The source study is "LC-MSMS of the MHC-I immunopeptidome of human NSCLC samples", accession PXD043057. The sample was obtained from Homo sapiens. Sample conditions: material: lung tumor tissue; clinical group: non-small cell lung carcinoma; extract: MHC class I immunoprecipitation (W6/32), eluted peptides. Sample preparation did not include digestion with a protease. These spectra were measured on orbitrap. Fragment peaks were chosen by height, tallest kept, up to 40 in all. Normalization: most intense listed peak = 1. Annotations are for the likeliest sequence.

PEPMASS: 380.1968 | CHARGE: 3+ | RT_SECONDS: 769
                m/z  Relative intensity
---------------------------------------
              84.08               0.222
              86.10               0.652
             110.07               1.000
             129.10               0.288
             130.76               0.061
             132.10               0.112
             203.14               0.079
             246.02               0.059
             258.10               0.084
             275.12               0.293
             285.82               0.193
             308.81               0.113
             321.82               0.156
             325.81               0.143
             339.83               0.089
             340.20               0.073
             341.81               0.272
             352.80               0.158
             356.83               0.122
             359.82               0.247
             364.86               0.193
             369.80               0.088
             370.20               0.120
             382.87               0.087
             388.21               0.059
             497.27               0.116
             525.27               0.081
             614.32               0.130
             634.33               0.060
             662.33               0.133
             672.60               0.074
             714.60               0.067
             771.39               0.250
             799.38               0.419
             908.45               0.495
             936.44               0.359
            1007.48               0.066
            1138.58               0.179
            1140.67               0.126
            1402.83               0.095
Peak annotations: y1 +L at 132.10 | y2 +A at 203.14 | y3 +H at 340.20 | y5 +HH at 614.32 | b2 +HH at 275.12 | b3 +L at 388.21 | b4 +H at 525.27 | b5 +H at 662.33 | b6 +H at 799.38 | b7 +H at 936.44 | b8 +A at 1007.48 | b3-H2O at 370.20 | a4 at 497.27 | a5 at 634.33 | a6 at 771.39 | a7 at 908.45 | p at 1138.58 | L/I immonium at 86.10 | H immonium at 110.07
Top hit: HHLHHHHAL
Probability: 99%
Molecular formula: C51H71N21O10
Theoretical neutral mass: 1137.5693 Da
Intensity explained: 61%
Backbone bonds with an ion: 7 of 8
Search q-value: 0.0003
Protein match: AT-rich interactive domain-containing protein 1B (ARID1B, Q8NFD5)
Position in protein: 181-189
Order not shown by the fragments: none